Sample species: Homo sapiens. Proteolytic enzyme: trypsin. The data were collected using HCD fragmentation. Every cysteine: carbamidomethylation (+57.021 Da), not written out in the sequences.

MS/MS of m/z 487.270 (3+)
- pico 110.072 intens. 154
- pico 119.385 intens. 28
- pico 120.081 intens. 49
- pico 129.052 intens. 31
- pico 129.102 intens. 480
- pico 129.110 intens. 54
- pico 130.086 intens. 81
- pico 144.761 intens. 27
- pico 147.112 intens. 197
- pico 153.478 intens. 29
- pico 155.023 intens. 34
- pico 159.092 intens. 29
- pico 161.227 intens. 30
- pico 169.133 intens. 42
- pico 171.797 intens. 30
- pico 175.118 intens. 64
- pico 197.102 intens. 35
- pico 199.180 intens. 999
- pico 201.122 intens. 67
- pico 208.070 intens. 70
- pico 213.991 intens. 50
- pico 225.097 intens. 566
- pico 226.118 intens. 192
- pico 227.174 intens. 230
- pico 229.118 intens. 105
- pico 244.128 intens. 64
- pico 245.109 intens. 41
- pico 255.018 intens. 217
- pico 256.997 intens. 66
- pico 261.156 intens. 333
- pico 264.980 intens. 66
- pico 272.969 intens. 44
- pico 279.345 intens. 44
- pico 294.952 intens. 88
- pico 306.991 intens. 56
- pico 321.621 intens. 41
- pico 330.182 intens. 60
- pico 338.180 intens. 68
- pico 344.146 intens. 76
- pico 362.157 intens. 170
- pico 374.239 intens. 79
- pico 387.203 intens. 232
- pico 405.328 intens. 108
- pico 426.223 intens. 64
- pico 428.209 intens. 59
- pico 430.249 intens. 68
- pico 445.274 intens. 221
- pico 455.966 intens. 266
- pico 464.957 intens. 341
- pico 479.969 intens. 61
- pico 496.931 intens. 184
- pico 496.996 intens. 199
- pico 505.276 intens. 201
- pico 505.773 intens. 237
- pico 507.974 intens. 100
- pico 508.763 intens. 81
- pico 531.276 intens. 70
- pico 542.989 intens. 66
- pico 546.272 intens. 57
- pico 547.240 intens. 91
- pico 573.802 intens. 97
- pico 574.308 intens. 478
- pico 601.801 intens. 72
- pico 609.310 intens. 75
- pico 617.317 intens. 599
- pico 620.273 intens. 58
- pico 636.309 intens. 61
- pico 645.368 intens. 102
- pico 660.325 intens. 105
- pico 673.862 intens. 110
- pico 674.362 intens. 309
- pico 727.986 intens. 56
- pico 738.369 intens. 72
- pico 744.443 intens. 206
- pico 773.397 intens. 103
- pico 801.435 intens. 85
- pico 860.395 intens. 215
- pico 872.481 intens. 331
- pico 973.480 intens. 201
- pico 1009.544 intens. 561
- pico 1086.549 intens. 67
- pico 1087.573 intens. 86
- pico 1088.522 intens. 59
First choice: LLSHHANIEALNK, probability 99%
Modifications: none | Observed mass: 1458.788 Da | Residues whose order the peaks leave open: none
What each peak is: a2 at 199.180, y11++ at 617.317, internal SH at 225.097, y9 at 1009.544, y1-H2O at 129.102, y5 at 574.308, y2 at 261.156, y8 at 872.481, b7++ at 387.203, b2 at 227.174, y4 at 445.274, y9++ at 505.276, y1 at 147.112, internal SHH at 362.157, Imm-H at 110.072, y12++ at 673.862, b7 at 773.397, y10++ at 573.802, y7 at 801.435, y1-NH3 at 130.086, y3 at 374.239, internal SHH-H2O at 344.146, internal LSH at 338.180, internal LS at 201.122, b10 at 1086.549, y2-NH3 at 244.128, b6++ at 330.182, internal ANIE at 428.209, internal SH-CO at 197.102